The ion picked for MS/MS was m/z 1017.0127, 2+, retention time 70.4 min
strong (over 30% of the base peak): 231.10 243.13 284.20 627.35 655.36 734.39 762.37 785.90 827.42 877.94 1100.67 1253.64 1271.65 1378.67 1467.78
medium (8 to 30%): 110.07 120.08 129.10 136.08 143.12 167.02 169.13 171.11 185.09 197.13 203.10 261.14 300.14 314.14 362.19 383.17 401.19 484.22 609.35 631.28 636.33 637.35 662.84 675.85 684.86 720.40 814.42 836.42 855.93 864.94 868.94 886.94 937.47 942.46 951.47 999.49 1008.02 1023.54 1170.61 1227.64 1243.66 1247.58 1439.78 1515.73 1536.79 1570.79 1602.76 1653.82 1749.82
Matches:
#1 GILFSHPRDFTPVCTTEL, 99%
Molecular formula: C92H141N23O27S
Calculated mass: 2032.0088 Da
Organism: Homo sapiens
Precursor neutral mass: 2032.011 Da
Order not fixed by the main ion series: G1-I2, P7-D9
Assignments: {"y2": 261.14, "y3": 362.19, "y7": 762.37, "y12": 1378.67, "y13": 1515.73, "y14": 1602.76, "y15": 1749.82, "b2": 171.11, "b3": 284.20, "b6": 655.36, "b9": 1023.54, "b10": 1170.61, "b11": 1271.65, "b11^2": 636.33, "b12^2": 684.86, "b13": 1467.78, "b13^2": 734.39, "b14": 1570.79, "b14^2": 785.90, "b15^2": 836.42, "b16^2": 886.94, "b17^2": 951.47, "y2-H2O": 243.13, "b6-H2O": 637.35, "b11-H2O": 1253.64, "b12-H2O^2": 675.85, "b15-H2O": 1653.82, "b15-H2O^2": 827.42, "b16-H2O^2": 877.94, "b17-H2O^2": 942.46, "a2": 143.12, "a11": 1243.66, "a13": 1439.78, "precursor-H2O^2": 1008.02, "int(PV-CO)": 169.13, "int(TT-H2O)": 185.09, "int(PV)": 197.13, "int(TT)": 203.10, "int(TE)": 231.10, "int(PVC)": 300.14, "int(TPVC)": 401.19, "int(PVCTTE)": 631.28, "H immonium": 110.07, "F immonium": 120.08}

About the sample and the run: The study's record names Escherichia coli and Homo sapiens. The samples were not digested with a protease. Spectra from Orbitrap Exploris 480, fragmentation method HCD.